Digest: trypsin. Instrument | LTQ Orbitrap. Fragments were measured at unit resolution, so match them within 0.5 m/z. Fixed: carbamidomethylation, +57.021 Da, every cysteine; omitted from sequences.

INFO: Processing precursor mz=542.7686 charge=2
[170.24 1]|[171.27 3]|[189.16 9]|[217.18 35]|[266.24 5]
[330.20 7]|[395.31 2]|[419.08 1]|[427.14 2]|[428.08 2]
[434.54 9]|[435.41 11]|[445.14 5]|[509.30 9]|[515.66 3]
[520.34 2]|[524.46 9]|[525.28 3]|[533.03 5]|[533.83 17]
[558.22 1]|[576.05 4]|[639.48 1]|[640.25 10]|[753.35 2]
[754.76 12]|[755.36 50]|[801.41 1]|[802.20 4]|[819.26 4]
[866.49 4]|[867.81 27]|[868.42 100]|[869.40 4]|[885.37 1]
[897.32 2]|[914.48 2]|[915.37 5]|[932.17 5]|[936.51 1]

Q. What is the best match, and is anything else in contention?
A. SEIDMNEIK[Label:13C(6)] (confidence 99%)

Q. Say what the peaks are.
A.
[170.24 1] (?)|[171.27 3] (?)|[189.16 9] (a2)|[217.18 35] (b2)|[266.24 5] (y2)
[330.20 7] (b3)|[395.31 2] (?)|[419.08 1] (?)|[427.14 2] (?)|[428.08 2] (?)
[434.54 9] (y7++)|[435.41 11] (?)|[445.14 5] (b4)|[509.30 9] (y4)|[515.66 3] (?)
[520.34 2] (?)|[524.46 9] (?)|[525.28 3] (?)|[533.03 5] (?)|[533.83 17] (prec-H2O++)
[558.22 1] (?)|[576.05 4] (b5)|[639.48 1] (?)|[640.25 10] (y5)|[753.35 2] (?)
[754.76 12] (?)|[755.36 50] (y6)|[801.41 1] (?)|[802.20 4] (b7-NH3)|[819.26 4] (b7)
[866.49 4] (?)|[867.81 27] (?)|[868.42 100] (y7)|[869.40 4] (y7 13C)|[885.37 1] (?)
[897.32 2] (?)|[914.48 2] (?)|[915.37 5] (b8-NH3)|[932.17 5] (b8)|[936.51 1] (?)

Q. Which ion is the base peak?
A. m/z 868.42 is identified as y7, representing the last 7 residues (IDMNEIK), charge 1+.